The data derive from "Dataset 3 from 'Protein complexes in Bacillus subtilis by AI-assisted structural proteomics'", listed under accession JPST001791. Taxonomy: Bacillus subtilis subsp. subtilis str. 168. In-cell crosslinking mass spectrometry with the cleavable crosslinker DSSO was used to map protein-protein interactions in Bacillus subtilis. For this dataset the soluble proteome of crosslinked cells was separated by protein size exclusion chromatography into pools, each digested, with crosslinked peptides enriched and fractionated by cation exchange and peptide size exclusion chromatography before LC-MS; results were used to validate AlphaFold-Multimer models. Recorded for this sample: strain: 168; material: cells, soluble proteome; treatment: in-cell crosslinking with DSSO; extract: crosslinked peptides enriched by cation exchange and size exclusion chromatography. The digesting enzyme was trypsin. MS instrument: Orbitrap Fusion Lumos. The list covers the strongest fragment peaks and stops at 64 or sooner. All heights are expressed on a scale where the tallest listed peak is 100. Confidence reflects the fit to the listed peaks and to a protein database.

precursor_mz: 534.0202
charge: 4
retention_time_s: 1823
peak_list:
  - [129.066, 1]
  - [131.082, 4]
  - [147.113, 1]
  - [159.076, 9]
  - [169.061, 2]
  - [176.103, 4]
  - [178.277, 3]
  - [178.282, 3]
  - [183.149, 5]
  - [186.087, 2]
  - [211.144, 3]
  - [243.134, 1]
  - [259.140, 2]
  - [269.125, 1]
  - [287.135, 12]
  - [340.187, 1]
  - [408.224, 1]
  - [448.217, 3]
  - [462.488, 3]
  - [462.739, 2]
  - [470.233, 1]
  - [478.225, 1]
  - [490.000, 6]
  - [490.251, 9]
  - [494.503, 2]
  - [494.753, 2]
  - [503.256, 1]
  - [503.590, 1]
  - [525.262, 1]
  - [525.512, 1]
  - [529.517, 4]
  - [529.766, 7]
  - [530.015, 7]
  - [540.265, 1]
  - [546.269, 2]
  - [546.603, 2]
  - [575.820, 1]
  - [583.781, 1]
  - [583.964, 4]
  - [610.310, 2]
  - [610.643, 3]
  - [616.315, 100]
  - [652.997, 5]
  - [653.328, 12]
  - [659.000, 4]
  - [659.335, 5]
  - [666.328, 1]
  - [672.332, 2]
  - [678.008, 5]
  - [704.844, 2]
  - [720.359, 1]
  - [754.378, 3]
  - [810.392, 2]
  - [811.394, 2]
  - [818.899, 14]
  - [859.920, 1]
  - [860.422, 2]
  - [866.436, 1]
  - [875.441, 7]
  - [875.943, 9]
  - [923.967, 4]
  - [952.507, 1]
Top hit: TGQPLEVIERDTDRDNFK
Conf.: firm
PTMs: none; Chemical formula: C90H145N27O33; Bond coverage: 11 of 17; Taxon: Bacillus subtilis; Residues the ladder does not order: I8-E9, R10-D11, T12-D15, N16-F17
Identified fragments:
y15^3	616.315
y13^2	818.899
b3	287.135
b2	159.076
y14^2+i	875.943
parent-NH3^4+i	530.015
y14^2	875.441
parent-NH3^4	529.766
int PL-CO	183.149
y16^3+i	659.335
y17^3	678.008
parent-H2O^4	529.517
a2	131.082
y15^2	923.967
y14^3	583.964
y16^3	659.000
y12^2	754.378
y15^4	462.488
y7^2	448.217
int PL	211.144
y13^3+i	546.603
a3	259.140
y15^4+i	462.739
y13^3	546.269
y11^2	704.844
y16^4	494.503
int GQ	186.087
y13-NH3^2	810.392
y16^4+i	494.753
y12^3+i	503.590
b3-H2O	269.125
y12^3	503.256
y14-H2O^2	866.436
y11^3	470.233
y3	408.224
y1	147.113
int PLE	340.187
int LE	243.134
y9^2	583.781